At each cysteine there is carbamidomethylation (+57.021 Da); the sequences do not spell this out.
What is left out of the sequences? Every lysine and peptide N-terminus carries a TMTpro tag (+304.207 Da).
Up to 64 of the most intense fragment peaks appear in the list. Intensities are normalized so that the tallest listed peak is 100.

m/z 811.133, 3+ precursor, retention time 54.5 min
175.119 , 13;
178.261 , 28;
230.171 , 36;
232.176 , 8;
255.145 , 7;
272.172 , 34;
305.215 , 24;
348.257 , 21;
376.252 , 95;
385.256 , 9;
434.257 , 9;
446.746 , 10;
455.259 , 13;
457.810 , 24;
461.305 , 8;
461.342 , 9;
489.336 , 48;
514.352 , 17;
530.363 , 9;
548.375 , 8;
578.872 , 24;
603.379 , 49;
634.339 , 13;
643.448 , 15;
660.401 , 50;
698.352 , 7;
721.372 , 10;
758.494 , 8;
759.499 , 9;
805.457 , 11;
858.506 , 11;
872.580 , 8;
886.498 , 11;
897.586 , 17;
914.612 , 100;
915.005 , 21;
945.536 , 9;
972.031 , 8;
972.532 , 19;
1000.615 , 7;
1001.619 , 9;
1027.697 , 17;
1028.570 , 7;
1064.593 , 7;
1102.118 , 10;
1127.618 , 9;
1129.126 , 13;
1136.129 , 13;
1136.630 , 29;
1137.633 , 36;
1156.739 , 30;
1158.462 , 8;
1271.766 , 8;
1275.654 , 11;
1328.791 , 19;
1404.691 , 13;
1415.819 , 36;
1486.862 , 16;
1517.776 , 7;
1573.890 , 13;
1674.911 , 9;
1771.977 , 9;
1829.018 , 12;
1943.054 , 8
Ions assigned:
175.12,y1+
255.15,y2-NH3+
272.17,y2+
305.22,whole tag
348.26,a1+
376.25,b1+
385.26,y3+
457.81,y5++
461.34,a2+
489.34,b2+
514.35,y6++
530.36,PK internal
578.87,y7++
603.38,b3+
643.45,IPK internal
660.40,b4+
805.46,precursor-NH3+++
858.51,b6+
886.50,y14++
897.59,y5-NH3+
914.61,y5+
915.01,y15++
945.54,b7+
972.03,y16++
972.53,y16++ isotope
1027.70,y6+
1028.57,y17++
1156.74,y7+
1271.77,y8+
1275.65,b11+
1328.79,y9+
1404.69,b12+
1415.82,y10+
1486.86,y11+
1517.78,b13+
1573.89,y12+
1771.98,y14+
1829.02,y15+
1943.05,y16+
Sequence: AINGPTSASGDEIPKLPR
Estimated probability: 0.99
Molecular formula: C94[13C]14H181N25[15N]4O33
Theoretical neutral mass: 2430.3728 Da
Cleavages seen: 15 of 17
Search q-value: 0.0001
Protein match: RNA-binding protein FXR1 (Fxr1, Q61584)
Residues: 635-652
Taxon: Mus musculus
Residues the ladder does not order: P5-T6, P14-K15

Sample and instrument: Taxonomy: Mus musculus. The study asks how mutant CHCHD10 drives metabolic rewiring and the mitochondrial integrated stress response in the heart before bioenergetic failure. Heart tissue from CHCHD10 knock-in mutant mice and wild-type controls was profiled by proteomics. Digestion enzyme: trypsin. Instrument: Orbitrap Fusion Lumos; fragmentation: HCD.